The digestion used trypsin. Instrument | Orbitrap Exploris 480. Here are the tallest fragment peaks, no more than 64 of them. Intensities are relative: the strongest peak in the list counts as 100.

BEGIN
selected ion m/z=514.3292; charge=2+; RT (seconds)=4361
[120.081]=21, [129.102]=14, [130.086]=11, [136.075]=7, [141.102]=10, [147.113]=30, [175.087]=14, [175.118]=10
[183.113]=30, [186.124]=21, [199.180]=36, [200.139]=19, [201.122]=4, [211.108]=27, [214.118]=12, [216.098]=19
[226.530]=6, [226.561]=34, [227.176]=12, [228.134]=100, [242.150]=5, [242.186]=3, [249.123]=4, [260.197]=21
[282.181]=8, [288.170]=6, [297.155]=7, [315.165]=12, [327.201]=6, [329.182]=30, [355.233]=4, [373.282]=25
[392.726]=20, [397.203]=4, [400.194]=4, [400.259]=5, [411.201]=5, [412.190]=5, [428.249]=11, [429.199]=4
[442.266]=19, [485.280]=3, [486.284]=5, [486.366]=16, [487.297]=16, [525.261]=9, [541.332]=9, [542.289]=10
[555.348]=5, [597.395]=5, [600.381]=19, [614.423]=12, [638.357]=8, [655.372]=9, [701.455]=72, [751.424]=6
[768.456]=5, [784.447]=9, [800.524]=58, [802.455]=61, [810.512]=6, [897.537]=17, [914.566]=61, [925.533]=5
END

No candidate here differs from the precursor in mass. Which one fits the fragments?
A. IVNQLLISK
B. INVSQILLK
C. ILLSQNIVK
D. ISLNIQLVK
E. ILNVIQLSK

Option B.

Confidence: 99%
Ion assignments:
129.102 → y1-H2O
130.086 → y1-NH3
147.113 → y1
186.124 → internal-NV-CO
199.180 → internal-IL-CO
200.139 → a2
211.108 → b2-NH3
214.118 → internal-NV
216.098 → internal-SQ
227.176 → internal-IL
228.134 → b2
242.150 → internal-QI
242.186 → y2-H2O
260.197 → y2
297.155 → internal-VSQ-H2O
315.165 → internal-VSQ
327.201 → b3
329.182 → internal-SQI
355.233 → internal-QIL
373.282 → y3
397.203 → b4-NH3
428.249 → internal-VSQI
442.266 → internal-SQIL
486.366 → y4
525.261 → b5-NH3
542.289 → b5
597.395 → y5-NH3
614.423 → y5
638.357 → b6-NH3
655.372 → b6
701.455 → y6
751.424 → b7-NH3
768.456 → b7
800.524 → y7
897.537 → y8-NH3
914.566 → y8